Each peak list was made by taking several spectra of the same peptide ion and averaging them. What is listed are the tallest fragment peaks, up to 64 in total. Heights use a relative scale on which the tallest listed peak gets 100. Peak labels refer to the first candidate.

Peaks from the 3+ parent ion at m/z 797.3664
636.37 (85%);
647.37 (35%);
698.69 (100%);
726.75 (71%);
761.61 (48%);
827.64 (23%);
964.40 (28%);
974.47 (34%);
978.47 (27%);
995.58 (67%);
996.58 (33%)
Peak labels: y(12)^2 or b(12)^2 698.69 | y(5) 636.37 | b(8) 995.58 | b(8) isotope 996.58 | b(8)-17 978.47
Suggested sequence: NIYLS[Phospho]PNISANEMNINNFNK (45%); else NIYLSPNIS[Phospho]ANEMNINNFNK (5%); else NIY[Phospho]LSPNISANEMNINNFNK (5%)
Positional isomers that this scan does not fully resolve.

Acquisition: Sample: Plasmodium falciparum. Fragmentation was done with CID. Fragments were measured at unit resolution, so match them within 0.5 m/z.